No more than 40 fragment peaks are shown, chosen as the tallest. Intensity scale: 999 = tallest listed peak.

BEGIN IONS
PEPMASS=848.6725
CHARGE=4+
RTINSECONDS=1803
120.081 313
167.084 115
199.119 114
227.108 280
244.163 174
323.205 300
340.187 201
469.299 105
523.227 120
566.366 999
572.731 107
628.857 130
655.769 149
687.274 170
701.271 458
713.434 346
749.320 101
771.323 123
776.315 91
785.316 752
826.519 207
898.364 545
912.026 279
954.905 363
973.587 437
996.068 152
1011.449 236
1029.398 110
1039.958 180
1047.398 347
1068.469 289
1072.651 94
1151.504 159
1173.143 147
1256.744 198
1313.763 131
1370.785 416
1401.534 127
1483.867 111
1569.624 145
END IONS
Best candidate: SC[+57.0215]DK[+57.0215]THTC[+57.0215]PPC[+57.0215]PAPELLGGPSVFLFPPKPK, 30% or SC[+57.0215]DKTH[+57.0215]TC[+57.0215]PPC[+57.0215]PAPELLGGPSVFLFPPKPK, 30% or [+57.0215]-SC[+57.0215]DKTHTC[+57.0215]PPC[+57.0215]PAPELLGGPSVFLFPPKPK, 5% or SC[+57.0215]D[+57.0215]KTHTC[+57.0215]PPC[+57.0215]PAPELLGGPSVFLFPPKPK, 5%
Measured neutral mass: 3390.661 Da
Annotation for the leading candidate: 120.081 (immonium F) | 244.163 (y2) | 323.205 (internal-PPK) | 340.187 (internal-PEL) | 566.366 (y5) | 572.731 (b9 2+) | 701.271 (b11 2+) | 713.434 (y6) | 776.315 (b13-H2O 2+) | 785.316 (b13 2+) | 826.519 (y7) | 898.364 (b15 2+) | 912.026 (y17 2+) | 954.905 (b16 2+) | 973.587 (y8) | 996.068 (y19 2+) | 1011.449 (b17 2+) | 1039.958 (b18 2+) | 1047.398 (b8) | 1068.469 (b19 2+) | 1072.651 (y9) | 1151.504 (b21-H2O 2+) | 1173.143 (y22 2+) | 1256.744 (y11) | 1313.763 (y12) | 1370.785 (y13) | 1401.534 (b11) | 1483.867 (y14) | 1569.624 (b13)

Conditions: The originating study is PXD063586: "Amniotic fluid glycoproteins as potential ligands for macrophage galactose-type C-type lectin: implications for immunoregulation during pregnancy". The sample under study is from Homo sapiens. Sample details: material: amniotic fluid. Digest: trypsin. The instrument in this experiment was Orbitrap Exploris 480.